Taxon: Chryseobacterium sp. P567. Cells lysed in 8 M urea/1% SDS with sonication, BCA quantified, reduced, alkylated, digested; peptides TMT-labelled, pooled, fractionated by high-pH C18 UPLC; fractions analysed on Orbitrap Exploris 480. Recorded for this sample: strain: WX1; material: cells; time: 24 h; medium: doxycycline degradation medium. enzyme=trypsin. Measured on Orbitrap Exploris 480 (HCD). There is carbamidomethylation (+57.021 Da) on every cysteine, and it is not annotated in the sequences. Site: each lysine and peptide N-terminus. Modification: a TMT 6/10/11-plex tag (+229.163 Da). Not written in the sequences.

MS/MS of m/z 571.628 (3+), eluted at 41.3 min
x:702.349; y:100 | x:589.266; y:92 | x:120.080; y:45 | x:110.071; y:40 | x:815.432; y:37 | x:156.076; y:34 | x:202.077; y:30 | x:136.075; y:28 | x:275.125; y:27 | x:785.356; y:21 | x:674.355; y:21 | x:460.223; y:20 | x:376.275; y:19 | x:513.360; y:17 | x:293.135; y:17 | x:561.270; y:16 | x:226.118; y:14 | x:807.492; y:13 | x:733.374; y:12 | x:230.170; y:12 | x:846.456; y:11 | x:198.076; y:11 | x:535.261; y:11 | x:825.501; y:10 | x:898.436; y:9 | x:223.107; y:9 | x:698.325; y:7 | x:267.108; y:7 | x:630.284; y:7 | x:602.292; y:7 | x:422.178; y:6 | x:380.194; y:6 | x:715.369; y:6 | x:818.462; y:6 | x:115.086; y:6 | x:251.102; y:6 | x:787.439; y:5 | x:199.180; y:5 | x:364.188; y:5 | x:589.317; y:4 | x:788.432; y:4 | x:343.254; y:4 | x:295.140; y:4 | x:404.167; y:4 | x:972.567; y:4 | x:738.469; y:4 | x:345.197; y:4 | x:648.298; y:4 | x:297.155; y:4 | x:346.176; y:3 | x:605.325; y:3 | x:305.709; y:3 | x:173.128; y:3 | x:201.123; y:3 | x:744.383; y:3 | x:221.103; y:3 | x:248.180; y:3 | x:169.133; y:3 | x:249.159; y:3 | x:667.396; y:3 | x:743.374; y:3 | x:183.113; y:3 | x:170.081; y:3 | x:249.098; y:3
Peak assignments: b4 at 702.35, b3 at 589.27, Imm-H at 110.07, b5 at 815.43, y1 at 156.08, Imm-Y at 136.08, y2-H2O at 275.13, y6 at 785.36, a4 at 674.36, b2 at 460.22, y2 at 293.14, a3 at 561.27, cleaved tag at 230.17, y4 at 535.26, y7 at 898.44, internal-SY-CO at 223.11, y5 at 698.33, internal-EH at 267.11, y3 at 422.18, internal-LEH at 380.19, internal-SY at 251.10, a5 at 787.44, internal-ISY at 364.19, y3-H2O at 404.17, b1 at 345.20, internal-ISY-H2O at 346.18, internal-IS-CO at 173.13, internal-IS at 201.12, internal-IS-H2O at 183.11, internal-EH-H2O at 249.10
Ranking:
  DDEIIISYLEHH - 0.99
Modifications: only the fixed ones
Molecular formula: C74[13C]4H118N17[15N]O25
Intensity explained: 66%
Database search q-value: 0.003
Observed mass: 1711.862 Da
Termini: one end was not made by the enzyme
Residues whose order the peaks leave open: none